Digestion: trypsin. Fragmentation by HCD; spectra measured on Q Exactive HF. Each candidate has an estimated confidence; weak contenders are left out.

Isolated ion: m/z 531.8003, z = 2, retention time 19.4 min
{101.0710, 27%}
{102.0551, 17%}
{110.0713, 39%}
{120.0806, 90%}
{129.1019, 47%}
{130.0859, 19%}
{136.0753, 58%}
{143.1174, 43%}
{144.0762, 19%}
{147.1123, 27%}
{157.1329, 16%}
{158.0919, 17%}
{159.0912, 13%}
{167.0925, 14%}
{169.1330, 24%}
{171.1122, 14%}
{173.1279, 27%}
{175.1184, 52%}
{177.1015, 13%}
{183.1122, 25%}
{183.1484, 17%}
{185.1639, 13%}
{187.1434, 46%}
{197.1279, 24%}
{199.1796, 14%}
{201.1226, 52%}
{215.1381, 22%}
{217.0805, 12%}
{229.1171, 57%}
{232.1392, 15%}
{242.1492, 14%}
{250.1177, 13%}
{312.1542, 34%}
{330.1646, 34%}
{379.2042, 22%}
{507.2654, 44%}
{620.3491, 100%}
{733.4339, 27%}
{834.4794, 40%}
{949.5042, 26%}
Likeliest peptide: LDTIIQFGR
Estimated probability: 99%
Mods: none | Calculated monoisotopic mass: 1061.5869 Da | Bond coverage: 8 of 8 | Residues whose order the peaks leave open: none
Interpreted peaks:
101.0710  imm Q
120.0806  imm F
158.0919  y1-NH3
175.1184  y1
187.1434  internal-TI-CO
197.1279  internal-TI-H2O
201.1226  a2
215.1381  internal-TI
217.0805  internal-DT
229.1171  b2
232.1392  y2
242.1492  internal-IQ
312.1542  b3-H2O
330.1646  b3
379.2042  y3
507.2654  y4
620.3491  y5
733.4339  y6
834.4794  y7
949.5042  y8